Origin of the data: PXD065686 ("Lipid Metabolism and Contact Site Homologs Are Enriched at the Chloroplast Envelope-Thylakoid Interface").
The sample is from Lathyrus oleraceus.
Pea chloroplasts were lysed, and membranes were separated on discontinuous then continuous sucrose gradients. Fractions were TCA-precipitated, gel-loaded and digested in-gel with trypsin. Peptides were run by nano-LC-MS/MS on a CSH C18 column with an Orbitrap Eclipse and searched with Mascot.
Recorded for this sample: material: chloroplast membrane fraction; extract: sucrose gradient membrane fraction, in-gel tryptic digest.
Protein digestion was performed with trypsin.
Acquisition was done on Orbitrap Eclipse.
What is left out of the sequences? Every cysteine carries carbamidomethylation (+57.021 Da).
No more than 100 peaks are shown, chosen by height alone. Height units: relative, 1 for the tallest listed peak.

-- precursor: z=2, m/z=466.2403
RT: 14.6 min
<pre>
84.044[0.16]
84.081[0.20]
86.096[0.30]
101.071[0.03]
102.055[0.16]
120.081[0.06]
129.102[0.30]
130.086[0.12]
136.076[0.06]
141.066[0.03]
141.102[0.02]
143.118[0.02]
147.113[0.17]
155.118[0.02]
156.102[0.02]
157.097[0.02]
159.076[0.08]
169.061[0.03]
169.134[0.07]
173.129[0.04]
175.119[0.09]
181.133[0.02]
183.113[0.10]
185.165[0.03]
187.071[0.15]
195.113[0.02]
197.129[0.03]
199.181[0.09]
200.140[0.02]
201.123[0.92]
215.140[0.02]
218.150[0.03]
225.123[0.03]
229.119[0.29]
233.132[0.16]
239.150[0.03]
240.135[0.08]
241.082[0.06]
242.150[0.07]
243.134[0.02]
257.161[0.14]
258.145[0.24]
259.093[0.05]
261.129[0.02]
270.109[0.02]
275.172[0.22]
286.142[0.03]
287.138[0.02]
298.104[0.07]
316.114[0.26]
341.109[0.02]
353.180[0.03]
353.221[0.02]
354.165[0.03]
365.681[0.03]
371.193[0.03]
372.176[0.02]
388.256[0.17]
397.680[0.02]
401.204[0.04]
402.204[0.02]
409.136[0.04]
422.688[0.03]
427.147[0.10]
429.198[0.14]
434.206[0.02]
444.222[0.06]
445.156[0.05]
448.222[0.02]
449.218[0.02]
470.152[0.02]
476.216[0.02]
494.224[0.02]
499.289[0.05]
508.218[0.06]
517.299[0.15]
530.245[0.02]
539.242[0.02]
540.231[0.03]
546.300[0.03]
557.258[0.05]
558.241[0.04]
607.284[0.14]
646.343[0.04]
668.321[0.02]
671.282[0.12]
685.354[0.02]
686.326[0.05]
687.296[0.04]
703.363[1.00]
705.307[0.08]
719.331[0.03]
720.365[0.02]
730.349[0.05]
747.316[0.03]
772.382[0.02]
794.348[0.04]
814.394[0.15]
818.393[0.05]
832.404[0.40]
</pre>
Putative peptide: VEGEELQK, probability 99%
Modifications: none; Precursor error: +0.2 ppm; Intensity explained: 71%; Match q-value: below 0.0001; Residues whose order the peaks leave open: none
Peak assignments:
m/z 147.11: y(1) +K
m/z 275.17: y(2) +Q
m/z 388.26: y(3) +L
m/z 517.30: y(4) +E
m/z 646.34: y(5) +E
m/z 703.36: y(6) +G
m/z 832.40: y(7) +E
m/z 229.12: b(2) +VE
m/z 286.14: b(3) +G
m/z 129.10: y(1)-18
m/z 130.09: y(1)-17
m/z 257.16: y(2)-18
m/z 499.29: y(4)-18
m/z 685.35: y(6)-18
m/z 814.39: y(7)-18
m/z 201.12: a(2)
m/z 258.15: a(3)
m/z 159.08: internal EG-28
m/z 169.06: internal EG-18
m/z 187.07: internal EG
m/z 215.14: internal EL-28
m/z 225.12: internal EL-18
m/z 241.08: internal EE-18
m/z 242.15: internal LQ
m/z 243.13: internal EL
m/z 259.09: internal EE
m/z 298.10: internal EGE-18
m/z 316.11: internal EGE
m/z 353.18: internal ELQ-18
m/z 354.17: internal EEL-18
m/z 371.19: internal ELQ
m/z 372.18: internal EEL
m/z 429.20: internal GEEL
m/z 445.16: internal EGEE
m/z 84.04: Imm-E-18
m/z 84.08: Imm-K-17
m/z 86.10: Imm-L/I
m/z 101.07: Imm-Q
m/z 102.06: Imm-E